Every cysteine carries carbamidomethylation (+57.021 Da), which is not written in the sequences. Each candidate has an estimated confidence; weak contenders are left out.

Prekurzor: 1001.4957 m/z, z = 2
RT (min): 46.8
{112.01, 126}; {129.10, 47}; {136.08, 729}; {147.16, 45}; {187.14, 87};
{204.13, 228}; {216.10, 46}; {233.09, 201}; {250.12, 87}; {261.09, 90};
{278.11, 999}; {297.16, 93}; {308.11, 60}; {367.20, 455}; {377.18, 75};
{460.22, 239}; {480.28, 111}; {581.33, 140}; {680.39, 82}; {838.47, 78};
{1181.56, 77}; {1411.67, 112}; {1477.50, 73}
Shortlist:
* YNVTINTENDGTVTIYGK, probability 0.99
Elemental formula: C87H136N22O32; Precursor error: +3.9 ppm; Intensity explained: 82%; Cleavages seen: 9 of 17; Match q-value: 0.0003; Protein: Polyribonucleotide nucleotidyltransferase (pnp, S6A3D1); Order not fixed by the main ion series: Y1-N2, T4-I5, N6-D10, G11-T12, G17-K18
Explained peaks:
  129.10 y1-H2O
  136.08 imm(Y)
  204.13 y2
  216.10 internal NT
  250.12 a2
  261.09 b2-NH3
  278.11 b2
  367.20 y3
  377.18 b3
  460.22 b4-H2O
  480.28 y4
  581.33 y5
  680.39 y6
  838.47 y8
  1411.67 y13

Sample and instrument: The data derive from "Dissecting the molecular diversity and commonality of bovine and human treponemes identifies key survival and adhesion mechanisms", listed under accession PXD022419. Experimental condition: organism: Treponema pedis; material: cell pellet. The peptides come from proteins digested with trypsin. The experiment used Q Exactive as its mass spectrometer.